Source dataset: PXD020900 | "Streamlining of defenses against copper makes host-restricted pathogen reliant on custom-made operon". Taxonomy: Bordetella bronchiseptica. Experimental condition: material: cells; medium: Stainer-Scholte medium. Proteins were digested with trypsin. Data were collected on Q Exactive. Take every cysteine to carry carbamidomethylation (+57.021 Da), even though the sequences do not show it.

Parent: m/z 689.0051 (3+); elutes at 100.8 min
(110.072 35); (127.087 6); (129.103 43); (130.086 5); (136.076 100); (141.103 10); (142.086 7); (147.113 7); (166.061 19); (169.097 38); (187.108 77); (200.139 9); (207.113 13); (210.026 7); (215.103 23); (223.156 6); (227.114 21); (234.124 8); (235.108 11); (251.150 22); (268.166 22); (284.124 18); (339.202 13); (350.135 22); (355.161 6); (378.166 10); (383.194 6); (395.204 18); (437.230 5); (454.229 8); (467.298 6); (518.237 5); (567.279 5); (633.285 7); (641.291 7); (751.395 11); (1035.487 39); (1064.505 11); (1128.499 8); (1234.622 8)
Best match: DVYADPAVAKPASQQEPAHA
Confidence: 0.90
Modifications: none | Elemental formula: C90H137N25O31 | Precursor mass error: +1.1 ppm | Matched intensity: 75% | Bonds covered: 7 of 19 | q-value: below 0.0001 | Species: Bordetella bronchiseptica
Peak assignments: 227.114 -> y2+; 395.204 -> y4+; 1035.487 -> y10+; 1234.622 -> y12+; 751.395 -> y15++; 215.103 -> b2+; 378.166 -> b3+; 187.108 -> a2+; 141.103 -> PA-CO internal; 169.097 -> PA internal; 200.139 -> AK internal; 207.113 -> YA-CO internal; 235.108 -> YA internal; 268.166 -> PAV internal; 284.124 -> ADP internal; 339.202 -> PAVA internal; 350.135 -> YAD internal; 355.161 -> QEP internal; 383.194 -> DPAV internal; 467.298 -> PAVAK internal; 641.291 -> PASQQE internal; 110.072 -> H immonium; 136.076 -> Y immonium